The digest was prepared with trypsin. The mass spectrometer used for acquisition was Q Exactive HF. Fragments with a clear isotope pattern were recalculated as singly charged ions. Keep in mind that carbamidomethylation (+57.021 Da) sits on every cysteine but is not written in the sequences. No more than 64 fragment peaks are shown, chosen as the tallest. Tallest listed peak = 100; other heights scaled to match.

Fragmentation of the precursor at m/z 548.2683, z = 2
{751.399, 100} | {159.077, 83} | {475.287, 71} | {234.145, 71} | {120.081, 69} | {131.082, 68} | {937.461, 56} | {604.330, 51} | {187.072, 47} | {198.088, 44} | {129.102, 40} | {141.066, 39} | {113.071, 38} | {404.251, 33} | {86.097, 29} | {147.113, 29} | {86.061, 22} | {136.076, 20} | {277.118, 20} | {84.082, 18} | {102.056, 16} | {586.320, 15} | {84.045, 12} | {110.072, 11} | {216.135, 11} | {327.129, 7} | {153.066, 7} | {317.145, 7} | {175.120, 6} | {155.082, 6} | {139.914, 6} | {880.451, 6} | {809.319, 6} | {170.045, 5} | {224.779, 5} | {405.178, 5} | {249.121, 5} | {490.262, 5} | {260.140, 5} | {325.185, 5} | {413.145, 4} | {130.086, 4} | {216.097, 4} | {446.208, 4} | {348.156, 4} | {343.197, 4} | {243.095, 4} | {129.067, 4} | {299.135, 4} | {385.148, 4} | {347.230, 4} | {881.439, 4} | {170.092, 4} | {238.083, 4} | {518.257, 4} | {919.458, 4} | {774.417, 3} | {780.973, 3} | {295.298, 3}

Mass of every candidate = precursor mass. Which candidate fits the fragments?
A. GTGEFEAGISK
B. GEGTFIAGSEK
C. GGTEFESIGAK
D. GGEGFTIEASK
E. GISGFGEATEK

Candidate A, GTGEFEAGISK. Matched b and y ion counts: 10 for A, 4 for B, 6 for C, 2 for D and 1 for E.

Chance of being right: 99%
Peak annotations: imm. E-H2O (84.045); imm. K-NH3 (84.082); imm. L/I (86.097); imm. E (102.056); imm. F (120.081); int. AG (129.067); y1-H2O (129.102); y1-NH3 (130.086); a2 (131.082); b2-H2O (141.066); y1 (147.113); b2 (159.077); int. GE (187.072); b3-H2O (198.088); b3 (216.097); y2-H2O (216.135); y2 (234.145); int. EF (277.118); b4-H2O (327.129); y3 (347.230); int. FEA (348.156); y4 (404.251); int. FEAG (405.178); y5 (475.287); y6-H2O (586.320); y6 (604.330); y7 (751.399); y9-H2O (919.458); y9 (937.461)